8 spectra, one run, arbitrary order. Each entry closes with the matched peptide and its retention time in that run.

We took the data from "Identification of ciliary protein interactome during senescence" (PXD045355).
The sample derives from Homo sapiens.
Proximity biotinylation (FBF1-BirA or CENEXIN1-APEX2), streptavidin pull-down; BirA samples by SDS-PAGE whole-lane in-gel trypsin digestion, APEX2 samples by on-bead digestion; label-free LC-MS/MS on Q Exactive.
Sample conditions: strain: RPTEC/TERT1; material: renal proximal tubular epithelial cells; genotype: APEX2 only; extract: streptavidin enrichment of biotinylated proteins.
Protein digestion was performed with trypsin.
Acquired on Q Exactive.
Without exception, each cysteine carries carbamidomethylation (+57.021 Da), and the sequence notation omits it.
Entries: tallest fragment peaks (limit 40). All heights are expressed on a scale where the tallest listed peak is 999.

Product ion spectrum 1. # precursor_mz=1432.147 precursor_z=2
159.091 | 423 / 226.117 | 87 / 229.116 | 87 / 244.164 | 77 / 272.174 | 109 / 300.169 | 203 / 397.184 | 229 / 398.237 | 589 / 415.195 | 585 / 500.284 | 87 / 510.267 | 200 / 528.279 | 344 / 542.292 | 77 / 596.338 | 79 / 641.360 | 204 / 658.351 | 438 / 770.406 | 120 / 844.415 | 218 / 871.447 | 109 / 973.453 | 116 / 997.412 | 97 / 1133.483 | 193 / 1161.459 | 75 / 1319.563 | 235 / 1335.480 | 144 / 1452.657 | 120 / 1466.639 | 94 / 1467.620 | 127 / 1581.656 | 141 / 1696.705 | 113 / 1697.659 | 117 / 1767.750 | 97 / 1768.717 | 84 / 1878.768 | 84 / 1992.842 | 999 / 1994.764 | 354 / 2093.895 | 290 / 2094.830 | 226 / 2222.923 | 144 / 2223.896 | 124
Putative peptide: EVWLLETPQADDFWCEGEPYPGPK (high, 99%)
Annotated peaks: 244.164 y(2) | 398.237 y(4) | 658.351 y(6) | 844.415 y(8) | 973.453 y(9) | 1133.483 y(10) | 1319.563 y(11) | 1466.639 y(12) | 1581.656 y(13) | 1696.705 y(14) | 1992.842 y(17) | 2093.895 y(18) | 2222.923 y(19) | 229.116 b(2) | 415.195 b(3) | 528.279 b(4) | 641.360 b(5) | 770.406 b(6) | 871.447 b(7) | 1878.768 y(16)-NH3 | 397.184 b(3)-H2O | 510.267 b(4)-H2O | 500.284 a(4) | 226.117 PQ internal | 272.174 WL-CO internal | 300.169 WL internal | 542.292 WLLE internal | 159.091 imm(W)
Eluted at 94.8 min

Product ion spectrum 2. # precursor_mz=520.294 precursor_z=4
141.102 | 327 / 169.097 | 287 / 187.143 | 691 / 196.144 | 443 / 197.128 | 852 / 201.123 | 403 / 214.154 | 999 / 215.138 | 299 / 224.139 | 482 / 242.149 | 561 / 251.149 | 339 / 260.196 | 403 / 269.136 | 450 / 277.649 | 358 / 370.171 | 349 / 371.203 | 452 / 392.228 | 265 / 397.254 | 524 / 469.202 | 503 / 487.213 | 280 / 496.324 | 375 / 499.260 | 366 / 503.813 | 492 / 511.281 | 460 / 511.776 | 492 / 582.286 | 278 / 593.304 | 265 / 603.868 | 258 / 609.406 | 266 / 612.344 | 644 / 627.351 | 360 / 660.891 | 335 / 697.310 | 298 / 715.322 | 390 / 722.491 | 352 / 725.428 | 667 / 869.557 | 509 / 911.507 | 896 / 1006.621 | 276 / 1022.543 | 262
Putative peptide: QLPASNFNSLHFLIVHLK (high, 99%)
Annotated peaks: 260.196 y(2) | 397.254 y(3) | 496.324 y(4) | 609.406 y(5) | 722.491 y(6) | 869.557 y(7) | 1006.621 y(8) | 503.813 y(8)^2 | 603.868 y(10)^2 | 660.891 y(11)^2 | 242.149 b(2) | 224.139 b(2)-H2O | 392.228 b(4)-H2O | 593.304 b(6)-H2O | 214.154 a(2) | 141.102 PA-CO internal | 169.097 PA internal | 201.123 SL internal | 251.149 LH internal | 370.171 PASN internal
Another precursor seems to contribute: EKDNIDITLQWLIQHSK, 4+, precursor 521.03. Ions: 371.203 y(3) | 487.213 b(4) | 499.260 y(4) | 612.344 y(5) | 715.322 b(6) | 725.428 y(6) | 911.507 y(7)
Eluted at 86.7 min

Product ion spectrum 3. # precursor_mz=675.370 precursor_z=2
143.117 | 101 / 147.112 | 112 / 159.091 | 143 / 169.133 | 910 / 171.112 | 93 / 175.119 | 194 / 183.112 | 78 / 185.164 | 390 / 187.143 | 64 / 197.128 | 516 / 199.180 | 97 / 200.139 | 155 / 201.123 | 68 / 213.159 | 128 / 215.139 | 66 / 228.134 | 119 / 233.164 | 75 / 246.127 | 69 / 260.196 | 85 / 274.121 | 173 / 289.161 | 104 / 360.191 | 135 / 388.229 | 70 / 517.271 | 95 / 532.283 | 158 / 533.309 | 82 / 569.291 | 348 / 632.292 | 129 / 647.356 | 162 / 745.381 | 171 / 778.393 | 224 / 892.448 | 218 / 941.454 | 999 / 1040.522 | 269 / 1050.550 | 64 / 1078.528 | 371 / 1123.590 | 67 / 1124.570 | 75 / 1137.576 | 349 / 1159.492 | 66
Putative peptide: VLPVYMNCLLK (high, 99%)
Annotated peaks: 147.112 y(1) | 260.196 y(2) | 533.309 y(4) | 647.356 y(5) | 778.393 y(6) | 941.454 y(7) | 1040.522 y(8) | 1137.576 y(9) | 569.291 y(9)^2 | 213.159 b(2) | 185.164 a(2) | 169.133 PV-CO internal | 197.128 PV internal | 246.127 CL-CO internal | 274.121 CL internal | 360.191 PVY internal
Eluted at 80.3 min

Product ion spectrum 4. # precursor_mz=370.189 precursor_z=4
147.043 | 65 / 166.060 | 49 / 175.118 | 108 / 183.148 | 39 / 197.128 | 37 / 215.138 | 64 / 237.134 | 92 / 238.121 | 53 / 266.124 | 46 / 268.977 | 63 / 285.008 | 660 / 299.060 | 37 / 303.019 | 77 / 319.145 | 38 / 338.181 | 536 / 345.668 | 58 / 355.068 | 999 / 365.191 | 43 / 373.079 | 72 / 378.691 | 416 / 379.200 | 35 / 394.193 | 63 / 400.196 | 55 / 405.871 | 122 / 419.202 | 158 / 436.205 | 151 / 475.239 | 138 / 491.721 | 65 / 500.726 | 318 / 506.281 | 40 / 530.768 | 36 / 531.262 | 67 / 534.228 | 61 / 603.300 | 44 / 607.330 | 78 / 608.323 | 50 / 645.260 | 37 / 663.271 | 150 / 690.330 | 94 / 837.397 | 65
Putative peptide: YVHQLFSQHYR (high, 99%)
Annotated peaks: 175.118 y(1) | 338.181 y(2) | 475.239 y(3) | 238.121 y(3)^2 | 603.300 y(4) | 690.330 y(5) | 345.668 y(5)^2 | 837.397 y(6) | 419.202 y(6)^2 | 405.871 y(9)^3 | 400.196 b(3) | 530.768 y(8)-H2O^2 | 531.262 y(8)-NH3^2 | 365.191 VHQ internal
Eluted at 43.2 min

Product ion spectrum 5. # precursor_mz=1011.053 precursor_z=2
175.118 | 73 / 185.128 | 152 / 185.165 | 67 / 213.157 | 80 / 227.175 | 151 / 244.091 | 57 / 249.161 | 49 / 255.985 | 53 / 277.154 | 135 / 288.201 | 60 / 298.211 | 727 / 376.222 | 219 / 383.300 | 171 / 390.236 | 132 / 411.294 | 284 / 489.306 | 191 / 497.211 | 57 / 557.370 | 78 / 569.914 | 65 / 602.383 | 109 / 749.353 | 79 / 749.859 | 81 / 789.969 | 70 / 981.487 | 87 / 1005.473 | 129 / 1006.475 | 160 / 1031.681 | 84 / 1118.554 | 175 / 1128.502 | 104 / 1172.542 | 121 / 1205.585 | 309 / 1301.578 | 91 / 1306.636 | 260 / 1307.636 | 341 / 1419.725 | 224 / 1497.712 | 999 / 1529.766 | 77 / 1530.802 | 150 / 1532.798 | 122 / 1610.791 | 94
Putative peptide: VLYLLLTSICDNSQLLR (fairly high, 90%)
Annotated peaks: 175.118 y(1) | 288.201 y(2) | 1005.473 y(8) | 1118.554 y(9) | 1205.585 y(10) | 1306.636 y(11) | 1419.725 y(12) | 1532.798 y(13) | 213.157 b(2) | 376.222 b(3) | 489.306 b(4) | 602.383 b(5) | 185.165 a(2) | 390.236 LYL internal | 1006.475 y(8) isotope | 1307.636 y(11) isotope
Eluted at 101.9 min

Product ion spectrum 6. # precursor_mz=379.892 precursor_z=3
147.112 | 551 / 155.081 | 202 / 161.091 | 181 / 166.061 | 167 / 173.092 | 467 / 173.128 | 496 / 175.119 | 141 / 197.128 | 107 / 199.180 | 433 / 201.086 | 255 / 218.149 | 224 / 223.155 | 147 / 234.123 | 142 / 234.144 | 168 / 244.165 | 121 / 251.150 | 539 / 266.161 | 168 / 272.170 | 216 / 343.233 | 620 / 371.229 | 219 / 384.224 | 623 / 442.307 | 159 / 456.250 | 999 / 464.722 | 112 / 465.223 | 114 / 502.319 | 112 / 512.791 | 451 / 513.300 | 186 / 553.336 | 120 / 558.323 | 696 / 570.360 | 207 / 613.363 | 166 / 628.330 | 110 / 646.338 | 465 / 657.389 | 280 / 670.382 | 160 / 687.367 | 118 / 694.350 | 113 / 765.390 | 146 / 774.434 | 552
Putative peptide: ILHKGEELAK (high, 99%)
Annotated peaks: 147.112 y(1) | 218.149 y(2) | 646.338 y(6) | 774.434 y(7) | 456.250 y(8)^2 | 512.791 y(9)^2 | 628.330 y(6)-H2O | 199.180 a(2)
Eluted at 25.4 min

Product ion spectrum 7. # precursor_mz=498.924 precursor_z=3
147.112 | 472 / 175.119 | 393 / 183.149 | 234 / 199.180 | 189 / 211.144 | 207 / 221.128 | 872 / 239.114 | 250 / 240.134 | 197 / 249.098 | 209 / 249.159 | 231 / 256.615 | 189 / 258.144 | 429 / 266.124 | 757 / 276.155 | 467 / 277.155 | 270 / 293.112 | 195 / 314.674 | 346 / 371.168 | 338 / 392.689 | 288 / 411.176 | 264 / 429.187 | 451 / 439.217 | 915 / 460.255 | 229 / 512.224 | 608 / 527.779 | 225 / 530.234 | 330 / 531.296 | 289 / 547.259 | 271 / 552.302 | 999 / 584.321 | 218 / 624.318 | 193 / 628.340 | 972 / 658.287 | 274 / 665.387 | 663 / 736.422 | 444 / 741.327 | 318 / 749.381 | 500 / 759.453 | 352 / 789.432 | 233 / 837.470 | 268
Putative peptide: HQYTQTAILYEK (high, 99%)
Annotated peaks: 147.112 y(1) | 276.155 y(2) | 439.217 y(3) | 552.302 y(4) | 665.387 y(5) | 736.422 y(6) | 837.470 y(7) | 266.124 b(2) | 429.187 b(3) | 530.234 b(4) | 658.287 b(5) | 258.144 y(2)-H2O | 249.098 b(2)-NH3 | 411.176 b(3)-H2O | 512.224 b(4)-H2O | 256.615 b(4)-H2O^2 | 741.327 b(6)-H2O | 371.168 b(6)-H2O^2 | 249.159 LY-CO internal | 277.155 LY internal | 293.112 YE internal
Eluted at 46.3 min

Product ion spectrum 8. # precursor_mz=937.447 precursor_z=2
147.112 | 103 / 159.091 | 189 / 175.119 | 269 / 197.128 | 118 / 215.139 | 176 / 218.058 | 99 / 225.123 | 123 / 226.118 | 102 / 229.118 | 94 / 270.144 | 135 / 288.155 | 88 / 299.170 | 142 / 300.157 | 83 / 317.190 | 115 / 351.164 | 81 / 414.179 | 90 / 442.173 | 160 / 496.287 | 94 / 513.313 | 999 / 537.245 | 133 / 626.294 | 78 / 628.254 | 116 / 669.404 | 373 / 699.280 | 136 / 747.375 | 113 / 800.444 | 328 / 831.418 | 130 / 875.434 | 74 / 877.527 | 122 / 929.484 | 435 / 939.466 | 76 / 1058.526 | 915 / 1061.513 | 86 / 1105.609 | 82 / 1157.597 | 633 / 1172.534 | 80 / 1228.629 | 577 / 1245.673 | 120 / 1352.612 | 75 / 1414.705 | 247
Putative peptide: ELGCWAVEEMGVPVAAR (high, 99%)
Annotated peaks: 175.119 y(1) | 317.190 y(3) | 513.313 y(5) | 669.404 y(7) | 800.444 y(8) | 929.484 y(9) | 1058.526 y(10) | 1157.597 y(11) | 1228.629 y(12) | 1414.705 y(13) | 300.157 b(3) | 496.287 y(5)-NH3 | 225.123 b(2)-H2O | 442.173 b(4)-H2O | 628.254 b(5)-H2O | 215.139 a(2) | 197.128 VP internal | 218.058 GC internal | 229.118 VE internal | 159.091 imm(W)
Eluted at 79.0 min